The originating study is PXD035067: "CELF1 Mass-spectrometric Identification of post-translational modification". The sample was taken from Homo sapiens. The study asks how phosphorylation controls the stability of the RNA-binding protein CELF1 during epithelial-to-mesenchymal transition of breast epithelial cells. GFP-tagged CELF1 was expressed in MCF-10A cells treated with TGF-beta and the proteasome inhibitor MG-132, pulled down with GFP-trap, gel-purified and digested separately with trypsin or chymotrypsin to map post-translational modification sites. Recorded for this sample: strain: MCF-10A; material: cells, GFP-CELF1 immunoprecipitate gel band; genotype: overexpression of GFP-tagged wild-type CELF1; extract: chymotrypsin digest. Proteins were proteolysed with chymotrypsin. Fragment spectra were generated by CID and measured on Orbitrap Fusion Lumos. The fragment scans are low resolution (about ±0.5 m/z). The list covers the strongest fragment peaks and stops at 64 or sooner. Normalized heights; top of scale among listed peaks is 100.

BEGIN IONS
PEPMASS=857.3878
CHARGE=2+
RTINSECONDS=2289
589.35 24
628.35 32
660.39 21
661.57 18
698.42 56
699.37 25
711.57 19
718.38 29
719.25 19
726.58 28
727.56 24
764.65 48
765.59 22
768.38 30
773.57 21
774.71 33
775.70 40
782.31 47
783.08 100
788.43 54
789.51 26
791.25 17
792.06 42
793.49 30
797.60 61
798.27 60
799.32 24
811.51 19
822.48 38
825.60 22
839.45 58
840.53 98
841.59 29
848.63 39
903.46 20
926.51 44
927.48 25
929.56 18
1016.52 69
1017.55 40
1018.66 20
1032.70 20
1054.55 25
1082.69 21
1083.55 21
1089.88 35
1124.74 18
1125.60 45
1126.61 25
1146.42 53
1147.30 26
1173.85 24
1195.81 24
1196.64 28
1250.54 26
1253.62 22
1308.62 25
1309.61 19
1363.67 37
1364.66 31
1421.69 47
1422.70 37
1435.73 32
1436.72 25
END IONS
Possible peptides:
1. M(+15.99)EALQAGADISM(+15.99)IGQF [0.99]
Mods: oxidation on M1 and oxidation on M12
Formula: C72H116N18O26S2
Theoretical neutral mass: 1712.7750 Da
Intensity explained: 31%
Backbone bonds with an ion: 8 of 15
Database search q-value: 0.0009
Measured neutral mass: 1712.761 Da
Fragment matches:
589.35: b5
660.39: b6
698.42: y6
788.43: b8
789.51: b8 isotope
793.49: y7-H2O
811.51: y7
848.63: precursor-H2O++
903.46: b9
926.51: y8
927.48: y8 isotope
1016.52: b10
1017.55: b10 isotope
1054.55: y10
1125.60: y11
1126.61: y11 isotope
1250.54: b12
1253.62: y12
1363.67: b13
1364.66: b13 isotope